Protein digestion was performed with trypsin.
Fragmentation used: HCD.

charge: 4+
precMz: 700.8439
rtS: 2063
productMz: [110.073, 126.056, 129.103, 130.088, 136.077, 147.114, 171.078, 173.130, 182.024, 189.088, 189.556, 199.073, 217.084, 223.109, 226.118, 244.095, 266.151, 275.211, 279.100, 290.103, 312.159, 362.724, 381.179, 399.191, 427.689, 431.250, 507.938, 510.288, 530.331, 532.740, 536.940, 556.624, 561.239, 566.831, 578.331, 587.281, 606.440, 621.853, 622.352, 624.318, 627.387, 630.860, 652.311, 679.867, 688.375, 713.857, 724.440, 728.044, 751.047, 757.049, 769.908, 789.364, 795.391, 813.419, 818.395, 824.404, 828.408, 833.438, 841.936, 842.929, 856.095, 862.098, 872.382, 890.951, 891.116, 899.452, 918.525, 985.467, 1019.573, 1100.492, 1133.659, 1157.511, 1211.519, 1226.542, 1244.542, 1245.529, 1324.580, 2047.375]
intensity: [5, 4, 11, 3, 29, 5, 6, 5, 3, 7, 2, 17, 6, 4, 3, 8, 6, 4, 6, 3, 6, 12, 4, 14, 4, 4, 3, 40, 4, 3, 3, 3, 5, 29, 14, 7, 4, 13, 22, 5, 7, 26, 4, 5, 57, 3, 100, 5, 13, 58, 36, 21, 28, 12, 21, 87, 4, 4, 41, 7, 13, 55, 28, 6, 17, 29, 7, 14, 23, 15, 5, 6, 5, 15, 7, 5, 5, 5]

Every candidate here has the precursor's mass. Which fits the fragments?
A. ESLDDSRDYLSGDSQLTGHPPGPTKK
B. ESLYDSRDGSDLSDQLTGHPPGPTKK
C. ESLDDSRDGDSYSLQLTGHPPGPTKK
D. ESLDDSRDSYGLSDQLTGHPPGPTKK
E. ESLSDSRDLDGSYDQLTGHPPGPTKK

Answer: E (ESLSDSRDLDGSYDQLTGHPPGPTKK). The matched b and y ions number 16 for A, 17 for B, 16 for C, 17 for D and 24 for E.

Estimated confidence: high
Peak assignments:
ion	m/z
y7	724.440
y23+++	824.404
y21+++	757.049
y13++	688.375
y24+++	862.098
y16++	841.936
y10++	510.288
y14++	769.908
y17++	899.452
y11++	566.831
imm Y	136.077
y22+++	795.391
b8-H2O	872.382
y12++	630.860
y10	1019.573
y12-NH3++	622.352
y25+++	891.116
b2-H2O	199.073
b10-H2O	1100.492
b9-H2O	985.467
PPGPTK internal	578.331
b4-H2O	399.191
y12-H2O++	621.853
y7++	362.724
y15++	813.419
y1-H2O	129.103
DQ internal	244.095
y6	627.387
a2	189.088
b12-H2O	1244.542
y9	918.525
YD internal	279.100
b2	217.084
b11-H2O	1157.511
b3-H2O	312.159
imm H	110.073
y13-NH3++	679.867
y20+++	728.044
y1	147.114
b12-NH3	1245.529
y2	275.211
y5	530.331
y8++	431.250
SDS internal	290.103
y1-NH3	130.088